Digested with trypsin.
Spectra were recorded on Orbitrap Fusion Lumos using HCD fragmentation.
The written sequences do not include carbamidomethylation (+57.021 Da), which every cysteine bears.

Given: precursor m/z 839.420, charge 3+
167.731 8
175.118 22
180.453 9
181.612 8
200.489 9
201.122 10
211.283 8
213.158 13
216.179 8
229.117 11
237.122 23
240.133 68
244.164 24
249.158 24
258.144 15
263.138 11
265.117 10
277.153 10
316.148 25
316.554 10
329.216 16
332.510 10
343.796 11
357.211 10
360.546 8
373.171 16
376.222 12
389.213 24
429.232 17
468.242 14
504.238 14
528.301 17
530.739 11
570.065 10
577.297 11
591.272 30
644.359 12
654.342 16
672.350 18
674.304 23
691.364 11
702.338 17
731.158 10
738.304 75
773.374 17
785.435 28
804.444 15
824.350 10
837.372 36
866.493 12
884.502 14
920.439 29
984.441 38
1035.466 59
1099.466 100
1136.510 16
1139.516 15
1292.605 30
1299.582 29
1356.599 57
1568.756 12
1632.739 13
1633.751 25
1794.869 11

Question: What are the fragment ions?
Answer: 175.12 -> y1 | 389.21 -> y3 | 504.24 -> y4 | 591.27 -> y5 | 738.30 -> y6 | 837.37 -> y7 | 984.44 -> y8 | 1099.47 -> y9 | 1299.58 -> y11 | 1356.60 -> y12 | 1632.74 -> y14 | 258.14 -> b3 | 357.21 -> b4 | 672.35 -> b7 | 785.44 -> b8 | 884.50 -> b9 | 674.30 -> y6-CH4SO | 773.37 -> y7-CH4SO | 920.44 -> y8-CH4SO | 1035.47 -> y9-CH4SO | 1292.61 -> y12-CH4SO | 1568.76 -> y14-CH4SO | 240.13 -> b3-H2O | 654.34 -> b7-H2O | 866.49 -> b9-H2O | 329.22 -> a4 | 644.36 -> a7 | 201.12 -> int(SL) | 213.16 -> int(LV) | 229.12 -> int(DL) | 249.16 -> int(YL-CO) | 263.14 -> int(VY) | 277.15 -> int(YL) | 316.15 -> int(SDL) | 373.17 -> int(GSID) | 376.22 -> int(IVY) | 429.23 -> int(SDLI) | 1633.75 -> y14 13C

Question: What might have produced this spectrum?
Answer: GSLVSDLIVYLGSIDFVM(ox)SDVDR - high, 99%

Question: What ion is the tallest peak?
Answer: m/z 1099.466 is labelled y9, which refers to the last 9 residues (DFVMSDVDR), charge 1+.

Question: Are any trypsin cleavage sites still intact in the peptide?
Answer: No missed cleavages.